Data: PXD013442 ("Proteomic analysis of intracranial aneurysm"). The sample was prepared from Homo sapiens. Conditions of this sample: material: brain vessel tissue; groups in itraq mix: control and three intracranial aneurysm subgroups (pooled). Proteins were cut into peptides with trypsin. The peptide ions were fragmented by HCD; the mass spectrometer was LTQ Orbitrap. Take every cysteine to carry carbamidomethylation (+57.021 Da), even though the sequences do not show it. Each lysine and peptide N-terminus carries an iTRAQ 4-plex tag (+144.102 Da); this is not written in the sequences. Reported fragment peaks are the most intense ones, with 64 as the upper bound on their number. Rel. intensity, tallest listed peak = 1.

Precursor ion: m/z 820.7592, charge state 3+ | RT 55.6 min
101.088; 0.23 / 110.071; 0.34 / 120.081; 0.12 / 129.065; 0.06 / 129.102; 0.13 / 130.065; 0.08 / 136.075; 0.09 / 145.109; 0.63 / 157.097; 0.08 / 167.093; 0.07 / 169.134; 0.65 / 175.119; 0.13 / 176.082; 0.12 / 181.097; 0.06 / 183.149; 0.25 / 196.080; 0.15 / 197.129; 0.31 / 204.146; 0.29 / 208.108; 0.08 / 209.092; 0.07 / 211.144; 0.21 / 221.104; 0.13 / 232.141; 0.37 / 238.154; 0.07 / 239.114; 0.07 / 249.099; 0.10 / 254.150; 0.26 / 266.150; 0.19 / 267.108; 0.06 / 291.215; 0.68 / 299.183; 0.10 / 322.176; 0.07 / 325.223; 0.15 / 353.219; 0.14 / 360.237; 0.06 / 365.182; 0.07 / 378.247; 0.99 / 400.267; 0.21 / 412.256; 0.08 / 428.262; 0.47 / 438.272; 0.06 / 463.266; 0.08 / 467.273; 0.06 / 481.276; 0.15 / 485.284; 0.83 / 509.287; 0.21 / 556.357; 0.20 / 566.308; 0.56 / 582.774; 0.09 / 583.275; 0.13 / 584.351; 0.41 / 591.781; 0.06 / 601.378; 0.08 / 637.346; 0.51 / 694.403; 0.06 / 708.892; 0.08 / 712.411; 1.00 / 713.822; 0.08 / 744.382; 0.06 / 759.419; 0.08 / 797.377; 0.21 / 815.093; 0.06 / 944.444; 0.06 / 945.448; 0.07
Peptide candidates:
* SPVGVQPILNEHTFCAGMSK - 0.99
Modified residues: only the fixed ones
Formula: C102[13C]6H174N28[15N]2O31S2
Calculated monoisotopic mass: 2459.2545 Da
Precursor error: +0.5 ppm
Explained intensity: 82%
From protein: Haptoglobin (HP, P00738)
Location: 326-345
Species: Homo sapiens
Interpreted peaks:
110.071,immonium H
120.081,immonium F
129.065,internal-AG
129.102,internal-VG-CO
145.109,whole tag
157.097,internal-VG
169.134,internal-PV-CO
183.149,internal-PI-CO
197.129,internal-PV
204.146,a(1)
211.144,internal-PI
221.104,internal-HT-H2O
232.141,b(1)
239.114,internal-HT
249.099,internal-EH-H2O
254.150,internal-PVG
267.108,internal-EH
291.215,y(1)
353.219,internal-PVGV
360.237,y(2)-H2O
378.247,y(2)
400.267,a(3)
428.262,b(3)
438.272,internal-VQPI
467.273,b(4)-H2O
481.276,internal-PVGVQ
485.284,b(4)
509.287,y(3)
556.357,a(5)
566.308,y(4)
582.774,y(9)-H2O++
584.351,b(5)
591.781,y(9)++
637.346,y(5)
694.403,b(6)-H2O
712.411,b(6)
797.377,y(6)
944.444,y(7)
945.448,y(7) isotope